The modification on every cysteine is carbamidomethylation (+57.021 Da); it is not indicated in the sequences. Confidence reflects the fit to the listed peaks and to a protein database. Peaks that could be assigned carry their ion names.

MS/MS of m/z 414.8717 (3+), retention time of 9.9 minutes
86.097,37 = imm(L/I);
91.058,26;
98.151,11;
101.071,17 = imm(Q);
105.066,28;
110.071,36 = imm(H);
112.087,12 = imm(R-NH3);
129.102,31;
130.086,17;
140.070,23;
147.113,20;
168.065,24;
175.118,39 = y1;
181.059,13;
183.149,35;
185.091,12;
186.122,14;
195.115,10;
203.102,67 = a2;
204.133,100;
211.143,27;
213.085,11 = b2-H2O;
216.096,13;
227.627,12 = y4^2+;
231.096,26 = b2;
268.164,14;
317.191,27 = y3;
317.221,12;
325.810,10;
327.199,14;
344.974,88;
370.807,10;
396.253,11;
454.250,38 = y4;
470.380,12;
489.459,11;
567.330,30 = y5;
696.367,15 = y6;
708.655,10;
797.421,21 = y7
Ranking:
  TESQTELHAAR - secure, 99%
Mods: none | Chemical formula: C50H83N17O20 | Monoisotopic mass: 1241.6000 Da | Matched intensity: 40% | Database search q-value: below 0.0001 | Protein match: Putative Pytoene desaturase (NITMOv2_1425, A0A0K2GB88) | Organism: Nitrospira moscoviensis | Order not fixed by the main ion series: T1-E2, S3-Q4

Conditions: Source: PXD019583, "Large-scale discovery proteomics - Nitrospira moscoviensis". Source species: Nitrospira moscoviensis. Recorded for this sample: run type: fraction series; strain: M-1; genome: NZ_CP011801.1; material: cells; medium: NOB mineral salts medium with nitrite; setting: membrane bioreactor, steady state; extract: soluble protein fraction, high pH reversed-phase fractionated; fraction: high pH fraction 8. Protease for the digest: trypsin. Spectra were acquired on Q Exactive.